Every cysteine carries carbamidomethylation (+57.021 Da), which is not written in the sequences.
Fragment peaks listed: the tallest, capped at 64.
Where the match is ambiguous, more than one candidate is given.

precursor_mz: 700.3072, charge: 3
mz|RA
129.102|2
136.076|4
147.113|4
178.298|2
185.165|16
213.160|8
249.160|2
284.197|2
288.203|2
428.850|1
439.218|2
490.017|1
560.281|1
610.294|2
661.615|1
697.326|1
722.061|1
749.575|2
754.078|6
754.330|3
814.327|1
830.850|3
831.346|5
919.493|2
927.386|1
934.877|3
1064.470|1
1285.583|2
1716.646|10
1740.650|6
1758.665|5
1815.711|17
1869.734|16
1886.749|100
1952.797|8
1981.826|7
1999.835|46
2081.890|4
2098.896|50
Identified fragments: 129.102 y1-H2O | 136.076 immonium Y | 147.113 y1 | 185.165 a2 | 213.160 b2 | 284.197 b3 | 439.218 y3 | 814.327 y6 | 830.850 b14 2+ | 831.346 b14 2+ iso1 | 934.877 y15-H2O 2+ | 1064.470 y8 | 1285.583 b11 | 1716.646 y13 | 1815.711 y14 | 1869.734 y15-NH3 | 1886.749 y15 | 1952.797 b16 | 1981.826 y16-H2O | 1999.835 y16 | 2098.896 p
Best match: VLAVNQENEHLMEDYEK + a calcium ion in place of two protons (+37.947 Da) (site open)
Chance of being right: 90%
Could also be: none found
Protein's organism: Homo sapiens

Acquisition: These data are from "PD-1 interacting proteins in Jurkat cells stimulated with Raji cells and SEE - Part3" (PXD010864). The biological source of the sample is Homo sapiens. The sample: strain: Jurkat T cells with Raji B cells; material: cell lysate; extract: Strep-Tactin affinity purification of PD-1 complexes. The protease here was trypsin. The data come from Orbitrap Fusion Lumos. The software merged each recognised isotope cluster into one peak at charge 1.